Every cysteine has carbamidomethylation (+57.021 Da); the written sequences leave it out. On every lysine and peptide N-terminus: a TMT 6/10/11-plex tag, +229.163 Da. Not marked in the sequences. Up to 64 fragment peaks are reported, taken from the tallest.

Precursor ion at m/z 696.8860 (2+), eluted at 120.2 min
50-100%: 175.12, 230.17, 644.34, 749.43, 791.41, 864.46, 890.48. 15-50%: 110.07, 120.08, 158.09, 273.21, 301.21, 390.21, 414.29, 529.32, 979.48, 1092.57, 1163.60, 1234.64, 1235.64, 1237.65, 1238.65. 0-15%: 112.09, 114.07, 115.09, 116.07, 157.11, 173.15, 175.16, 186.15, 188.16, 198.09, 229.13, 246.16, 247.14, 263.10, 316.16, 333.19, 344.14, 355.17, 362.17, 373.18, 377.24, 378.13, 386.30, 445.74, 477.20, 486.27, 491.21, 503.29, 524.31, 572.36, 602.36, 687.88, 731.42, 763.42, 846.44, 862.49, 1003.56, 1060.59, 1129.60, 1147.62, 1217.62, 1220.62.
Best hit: ALDDFVLGSAR 0.99
Formula: C59[13C]4H102N15[15N]O19 | Theoretical neutral mass: 1391.7612 Da | Precursor mass error: -2.7 ppm | Matched intensity: 79% | From protein: PRA1 family protein 2 (Praf2, Q9JIG8) | Organism: Mus musculus | Precursor neutral mass: 1391.757 Da | Stretches of unproven order: none
Peak assignments:
| m/z | ion |
|---|---|
| 644.34 | b(4) |
| 230.17 | intact tag |
| 749.43 | y(7) |
| 791.41 | b(5) |
| 175.12 | y(1) |
| 890.48 | b(6) |
| 864.46 | y(8) |
| 301.21 | b(1) |
| 529.32 | b(3) |
| 273.21 | a(1) |
| 120.08 | immonium F |
| 158.09 | y(1)-NH3 |
| 1092.57 | y(10) |
| 979.48 | y(9) |
| 414.29 | b(2) |
| 390.21 | y(4) |
| 373.18 | y(4)-NH3 |
| 1003.56 | b(7) |
| 229.13 | y(2)-NH3 |
| 112.09 | immonium R-NH3 |
| 486.27 | y(5)-NH3 |
| 503.29 | y(5) |
| 862.49 | a(6) |
| 602.36 | y(6) |
| 246.16 | y(2) |
| 763.42 | a(5) |
| 687.88 | prec-H2O²⁺ |
| 386.30 | a(2) |
| 316.16 | y(3)-NH3 |
| 378.13 | int(DDF) |
| 1060.59 | b(8) |
| 344.14 | int(LDD) |
| 362.17 | int(DFV) |
| 477.20 | int(DDFV) |
| 247.14 | int(FV) |
| 333.19 | y(3) |
| 1129.60 | b(9)-H2O |
| 731.42 | y(7)-H2O |
| 1147.62 | b(9) |
| 491.21 | int(LDDF) |
| 846.44 | y(8)-H2O |
| 263.10 | int(DF) |
| 157.11 | y(1)-H2O |

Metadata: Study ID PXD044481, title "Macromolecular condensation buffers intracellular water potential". The specimen is from Mus musculus. The sample: material: primary lung fibroblasts; tmt channels: control, hypoosmotic, hyperosmotic, low temperature, high temperature (duplicates) mixed in one run. Proteins were digested with trypsin. Precursors were fragmented using HCD; instrument: Q Exactive.